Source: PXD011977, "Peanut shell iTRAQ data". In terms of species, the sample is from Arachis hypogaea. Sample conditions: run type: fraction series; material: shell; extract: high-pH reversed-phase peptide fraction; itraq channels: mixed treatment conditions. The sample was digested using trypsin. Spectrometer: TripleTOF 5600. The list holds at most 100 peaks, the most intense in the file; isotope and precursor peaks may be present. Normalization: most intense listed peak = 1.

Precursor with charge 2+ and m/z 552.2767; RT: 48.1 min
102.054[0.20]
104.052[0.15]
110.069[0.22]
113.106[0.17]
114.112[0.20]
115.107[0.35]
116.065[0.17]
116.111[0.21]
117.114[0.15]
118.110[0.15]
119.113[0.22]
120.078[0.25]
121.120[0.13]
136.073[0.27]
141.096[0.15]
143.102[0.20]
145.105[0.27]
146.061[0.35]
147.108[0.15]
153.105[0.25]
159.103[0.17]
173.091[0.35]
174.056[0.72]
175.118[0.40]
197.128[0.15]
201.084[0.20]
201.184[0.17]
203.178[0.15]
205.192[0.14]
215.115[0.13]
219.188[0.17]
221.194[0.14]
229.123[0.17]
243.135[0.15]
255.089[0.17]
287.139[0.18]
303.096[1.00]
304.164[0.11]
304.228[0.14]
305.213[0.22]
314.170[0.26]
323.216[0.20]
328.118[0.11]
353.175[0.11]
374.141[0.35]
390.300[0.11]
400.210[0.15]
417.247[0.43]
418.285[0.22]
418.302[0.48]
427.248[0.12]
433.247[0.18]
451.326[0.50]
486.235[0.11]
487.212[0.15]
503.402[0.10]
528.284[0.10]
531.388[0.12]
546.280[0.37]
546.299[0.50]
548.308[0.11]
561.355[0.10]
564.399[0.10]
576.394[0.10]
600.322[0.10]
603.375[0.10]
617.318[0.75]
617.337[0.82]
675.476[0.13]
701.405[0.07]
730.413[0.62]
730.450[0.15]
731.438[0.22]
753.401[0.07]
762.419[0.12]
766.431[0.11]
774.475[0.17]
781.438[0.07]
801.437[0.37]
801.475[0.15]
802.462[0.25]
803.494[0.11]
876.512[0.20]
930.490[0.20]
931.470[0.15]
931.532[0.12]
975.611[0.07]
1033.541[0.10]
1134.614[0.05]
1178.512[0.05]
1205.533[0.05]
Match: (ac)-MEALAELER [99%]
Molecular formula: C46H78N12O17S; Calculated monoisotopic mass: 1102.5329 Da; Neutral mass: 1102.539 Da; Order not fixed by the main ion series: none
Interpreted peaks: 175.12 (y(1)+); 304.16 (y(2)+); 417.25 (y(3)+); 546.28 (y(4)+); 617.32 (y(5)+); 730.41 (y(6)+); 801.44 (y(7)+); 930.49 (y(8)+); 174.06 (b(1)+); 303.10 (b(2)+); 374.14 (b(3)+); 487.21 (b(4)+); 287.14 (y(2)-NH3+); 400.21 (y(3)-NH3+); 528.28 (y(4)-H2O+); 146.06 (a(1)+); 314.17 (EAL internal); 427.25 (LAEL internal); 102.05 (immonium E); 104.05 (immonium M); 113.11 (reporter); 114.11 (reporter); 115.11 (reporter); 116.11 (reporter); 117.11 (reporter); 118.11 (reporter); 119.11 (reporter); 121.12 (reporter)